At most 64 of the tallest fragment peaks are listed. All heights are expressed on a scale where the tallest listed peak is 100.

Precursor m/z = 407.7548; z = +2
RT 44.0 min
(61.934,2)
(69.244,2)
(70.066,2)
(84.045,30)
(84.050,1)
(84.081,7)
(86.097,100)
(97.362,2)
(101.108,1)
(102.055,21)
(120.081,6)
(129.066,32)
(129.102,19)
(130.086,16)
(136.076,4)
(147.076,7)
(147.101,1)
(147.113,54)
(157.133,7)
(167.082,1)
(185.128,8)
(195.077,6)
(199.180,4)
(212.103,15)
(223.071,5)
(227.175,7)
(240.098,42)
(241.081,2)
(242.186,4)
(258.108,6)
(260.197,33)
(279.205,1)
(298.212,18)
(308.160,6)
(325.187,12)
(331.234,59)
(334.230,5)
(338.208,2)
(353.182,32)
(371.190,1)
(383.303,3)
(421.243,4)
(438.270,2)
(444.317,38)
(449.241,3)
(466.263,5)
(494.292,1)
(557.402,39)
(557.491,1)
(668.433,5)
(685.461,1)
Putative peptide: EQLLALK - 99%
Modified residues: none; Formula: C37H67N9O11; Precursor mass error: -1.2 ppm; Matched intensity: 82%; Cleavages seen: 6 of 6; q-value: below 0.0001; Organism: Paracoccus denitrificans
Assignments:
(61.934,2) "unassigned"
(69.244,2) "unassigned"
(70.066,2) "unassigned"
(84.045,30) "imm E-H2O"
(84.050,1) "unassigned"
(84.081,7) "imm K-NH3"
(86.097,100) "imm L/I"
(97.362,2) "unassigned"
(101.108,1) "imm K"
(102.055,21) "a1"
(120.081,6) "unassigned"
(129.066,32) "unassigned"
(129.102,19) "y1-H2O"
(130.086,16) "y1-NH3"
(136.076,4) "unassigned"
(147.076,7) "unassigned"
(147.101,1) "unassigned"
(147.113,54) "y1"
(157.133,7) "int(LA-CO)"
(167.082,1) "unassigned"
(185.128,8) "int(LA)"
(195.077,6) "unassigned"
(199.180,4) "int(LL-CO)"
(212.103,15) "unassigned"
(223.071,5) "unassigned"
(227.175,7) "int(LL)"
(240.098,42) "b2-H2O"
(241.081,2) "b2-NH3"
(242.186,4) "y2-H2O"
(258.108,6) "b2"
(260.197,33) "y2"
(279.205,1) "y5(2+)"
(298.212,18) "int(LLA)"
(308.160,6) "unassigned"
(325.187,12) "unassigned"
(331.234,59) "y3"
(334.230,5) "unassigned"
(338.208,2) "unassigned"
(353.182,32) "b3-H2O"
(371.190,1) "b3"
(383.303,3) "unassigned"
(421.243,4) "unassigned"
(438.270,2) "unassigned"
(444.317,38) "y4"
(449.241,3) "unassigned"
(466.263,5) "b4-H2O"
(494.292,1) "unassigned"
(557.402,39) "y5"
(557.491,1) "unassigned"
(668.433,5) "y6-NH3"
(685.461,1) "y6"

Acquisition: Species sampled: Paracoccus denitrificans SD1. The sample: material: cells. Proteins were cut into peptides with trypsin. Instrument and fragmentation method: Orbitrap Exploris 480, HCD.